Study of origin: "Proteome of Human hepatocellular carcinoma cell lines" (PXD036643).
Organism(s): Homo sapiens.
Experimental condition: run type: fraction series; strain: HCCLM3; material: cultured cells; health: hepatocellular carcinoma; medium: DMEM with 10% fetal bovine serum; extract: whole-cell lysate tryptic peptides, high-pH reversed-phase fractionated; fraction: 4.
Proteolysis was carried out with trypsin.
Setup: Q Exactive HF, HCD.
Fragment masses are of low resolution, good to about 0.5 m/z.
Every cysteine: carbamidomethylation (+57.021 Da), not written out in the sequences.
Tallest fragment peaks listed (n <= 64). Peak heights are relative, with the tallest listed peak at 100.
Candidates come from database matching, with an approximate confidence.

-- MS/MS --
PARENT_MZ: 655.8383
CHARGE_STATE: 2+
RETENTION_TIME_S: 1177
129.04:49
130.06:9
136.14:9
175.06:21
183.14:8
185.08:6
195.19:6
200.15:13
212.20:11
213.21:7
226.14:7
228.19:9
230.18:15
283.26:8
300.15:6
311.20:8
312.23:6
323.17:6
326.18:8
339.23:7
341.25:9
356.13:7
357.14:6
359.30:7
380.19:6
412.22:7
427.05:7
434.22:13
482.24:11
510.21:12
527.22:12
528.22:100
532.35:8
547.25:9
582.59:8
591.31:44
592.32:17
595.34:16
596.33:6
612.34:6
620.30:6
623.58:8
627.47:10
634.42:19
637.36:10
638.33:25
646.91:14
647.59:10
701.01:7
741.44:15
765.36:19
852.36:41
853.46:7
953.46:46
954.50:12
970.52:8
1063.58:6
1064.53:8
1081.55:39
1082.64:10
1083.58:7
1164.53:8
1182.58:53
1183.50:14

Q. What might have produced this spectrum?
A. KTQTSMSLGTTR
How sure: 99%
Alternative assignments: none in contention

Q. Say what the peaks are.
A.
175.06,y1
212.20,b2-H2O
230.18,b2
339.23,b6++
341.25,b3-NH3
359.30,y3-H2O
434.22,y4
528.22,b5-H2O
532.35,y10-H2O++
547.25,y5
634.42,y6
646.91,precursor-H2O++
765.36,y7
852.36,y8
853.46,y8 M+1
953.46,y9
954.50,y9 M+1
1063.58,y10-H2O
1064.53,y10-NH3
1081.55,y10
1082.64,y10 M+1
1164.53,y11-H2O
1182.58,y11
1183.50,y11 M+1

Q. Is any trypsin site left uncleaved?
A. The count is 1, after K1.

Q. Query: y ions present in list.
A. y1, y4, y5, y6, y7, y8, y9, y10 and y11.

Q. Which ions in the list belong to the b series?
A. b2 and b6.